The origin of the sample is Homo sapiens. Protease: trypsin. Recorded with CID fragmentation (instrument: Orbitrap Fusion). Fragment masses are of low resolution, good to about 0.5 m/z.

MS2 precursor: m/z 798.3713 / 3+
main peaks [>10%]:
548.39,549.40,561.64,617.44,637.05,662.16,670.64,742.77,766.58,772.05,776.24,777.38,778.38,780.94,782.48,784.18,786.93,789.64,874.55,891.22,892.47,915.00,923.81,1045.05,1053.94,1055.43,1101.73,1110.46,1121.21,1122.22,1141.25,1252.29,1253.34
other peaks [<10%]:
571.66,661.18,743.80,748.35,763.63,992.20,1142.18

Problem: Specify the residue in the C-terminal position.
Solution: It is arginine (R).

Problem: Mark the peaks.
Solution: 571.66 y9²⁺, 661.18 b10-H2O²⁺, 662.16 y5, 670.64 b10²⁺, 742.77 b11-H2O²⁺, 748.35 b5, 776.24 y6, 891.22 y7, 923.81 y15²⁺, 992.20 b7, 1053.94 b16²⁺, 1110.46 b17²⁺, 1141.25 y9, 1142.18 y9 M+1, 1252.29 b9

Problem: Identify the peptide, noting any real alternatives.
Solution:
1) [TMT6plex]-FLGSNDEEMSYDNNPYIR (confidence 0.99)

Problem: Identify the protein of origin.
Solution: Collagen alpha-1(V) chain (COL5A1, P20908), residues 1766 to 1783.

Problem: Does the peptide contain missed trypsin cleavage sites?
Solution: No missed sites.

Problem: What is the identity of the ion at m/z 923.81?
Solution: m/z 923.81 is assigned as y15²⁺, that is, the last 15 residues (SNDEEMSYDNNPYIR), charge 2+.